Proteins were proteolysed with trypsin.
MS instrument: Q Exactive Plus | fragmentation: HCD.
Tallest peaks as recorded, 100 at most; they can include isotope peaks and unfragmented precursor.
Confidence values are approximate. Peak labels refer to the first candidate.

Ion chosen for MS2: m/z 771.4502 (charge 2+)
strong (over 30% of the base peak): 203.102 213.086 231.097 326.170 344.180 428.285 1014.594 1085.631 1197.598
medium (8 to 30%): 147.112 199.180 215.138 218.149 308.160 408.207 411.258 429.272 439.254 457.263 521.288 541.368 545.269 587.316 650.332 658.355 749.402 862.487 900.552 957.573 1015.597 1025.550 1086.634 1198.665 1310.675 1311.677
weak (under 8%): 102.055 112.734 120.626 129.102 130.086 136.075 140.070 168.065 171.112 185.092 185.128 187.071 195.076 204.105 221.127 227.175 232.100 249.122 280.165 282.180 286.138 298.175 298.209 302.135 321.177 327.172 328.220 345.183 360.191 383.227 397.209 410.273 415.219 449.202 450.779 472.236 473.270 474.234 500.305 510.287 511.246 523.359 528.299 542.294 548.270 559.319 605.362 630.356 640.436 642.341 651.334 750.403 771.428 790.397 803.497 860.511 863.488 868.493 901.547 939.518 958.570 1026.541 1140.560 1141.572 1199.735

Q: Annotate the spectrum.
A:
| m/z | ion |
|---|---|
| 147.112 | y1 +K |
| 218.149 | y2 +A |
| 428.285 | y4 +PL |
| 541.368 | y5 +L |
| 640.436 | y6 +V |
| 803.497 | y7 +Y |
| 900.552 | y8 +P |
| 450.779 | y8++ |
| 957.573 | y9 +G |
| 1014.594 | y10 +G |
| 1085.631 | y11 +A |
| 231.097 | b2 +ET |
| 344.180 | b3 +L |
| 457.263 | b4 +I |
| 528.299 | b5 +A |
| 642.341 | b7 +GG |
| 129.102 | y1-H2O |
| 130.086 | y1-NH3 |
| 410.273 | y4-H2O |
| 411.258 | y4-NH3 |
| 213.086 | b2-H2O |
| 326.170 | b3-H2O |
| 439.254 | b4-H2O |
| 510.287 | b5-H2O |
| 102.055 | a1 |
| 203.102 | a2 |
| 429.272 | a4 |
| 500.305 | a5 |
| 185.128 | int. IA |
| 199.180 | int. LI-CO |
| 215.138 | int. TL |
| 227.175 | int. LI |
| 282.180 | int. PLA |
| 298.209 | int. LIA |
| 328.220 | int. TLI |
| 360.191 | int. PYV |
| 473.270 | int. PYVL |
| 136.075 | imm Y |
| 204.105 | a2 M+1 |
| 232.100 | b2 M+1 |
| 327.172 | b3-H2O M+1 |
| 345.183 | b3 M+1 |
| 958.570 | y9 M+1 |
| 1015.597 | y10 M+1 |
| 1086.634 | y11 M+1 |

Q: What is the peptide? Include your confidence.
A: ETLIAGGPYVLPLAK (confidence 0.99)
Looks chimeric with: TEIGDYLVELSSSK (2+, m/z 770.89): y3 321.177, y4 408.207, y5 521.288, y6 650.332, y7 749.402, y8 862.487, y9 1025.550, y11 1197.598, y12 1310.675